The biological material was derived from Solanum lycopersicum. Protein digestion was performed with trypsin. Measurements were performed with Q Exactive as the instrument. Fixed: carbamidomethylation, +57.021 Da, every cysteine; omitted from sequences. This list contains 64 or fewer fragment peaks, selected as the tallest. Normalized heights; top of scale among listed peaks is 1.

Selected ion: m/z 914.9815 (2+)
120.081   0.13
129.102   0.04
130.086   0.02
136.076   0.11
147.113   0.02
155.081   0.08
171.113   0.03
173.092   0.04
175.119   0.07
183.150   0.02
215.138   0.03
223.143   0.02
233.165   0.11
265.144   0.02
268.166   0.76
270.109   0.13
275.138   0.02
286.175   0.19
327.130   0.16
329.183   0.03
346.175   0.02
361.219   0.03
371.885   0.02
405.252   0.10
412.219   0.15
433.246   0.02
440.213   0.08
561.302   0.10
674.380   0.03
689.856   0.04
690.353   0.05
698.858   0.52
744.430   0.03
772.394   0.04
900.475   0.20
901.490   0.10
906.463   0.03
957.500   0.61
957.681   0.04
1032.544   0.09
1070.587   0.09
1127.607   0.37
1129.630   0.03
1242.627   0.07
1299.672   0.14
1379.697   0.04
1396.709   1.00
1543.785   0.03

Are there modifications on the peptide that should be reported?
No, none.

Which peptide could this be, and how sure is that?
ATLFPGDGIGPEIAESVR - very likely, 90%

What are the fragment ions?
- y1, 175.119
- y3, 361.219
- y5, 561.302
- y6, 674.380
- y8, 900.475
- y9, 957.500
- y10, 1070.587
- y11, 1127.607
- y12, 1242.627
- y13, 1299.672
- y14, 1396.709
- y14^2+, 698.858
- y15, 1543.785
- y15^2+, 772.394
- b2, 173.092
- b3, 286.175
- b4, 433.246
- y14-NH3, 1379.697
- y14-H2O^2+, 689.856
- y14-NH3^2+, 690.353
- b2-H2O, 155.081
- b3-H2O, 268.166
- a4, 405.252
- precursor-NH3^2+, 906.463
- internal GI, 171.113
- internal TL, 215.138
- internal PGD, 270.109
- internal PGDG, 327.130
- internal PGDGI, 440.213
- immonium F, 120.081

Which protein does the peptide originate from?
Isopropylmalate dehydrogenase-like domain-containing protein (A0A3Q7HUE5), residues 39 to 56.

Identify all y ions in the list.
y1, y3, y5, y6, y8, y9, y10, y11, y12, y13, y14 and y15.

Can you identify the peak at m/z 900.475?
That peak, m/z 900.475, is y8: the last 8 residues (PEIAESVR), charge 1+.

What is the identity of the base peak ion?
That peak, m/z 1396.709, is y14: the last 14 residues (PGDGIGPEIAESVR), charge 1+.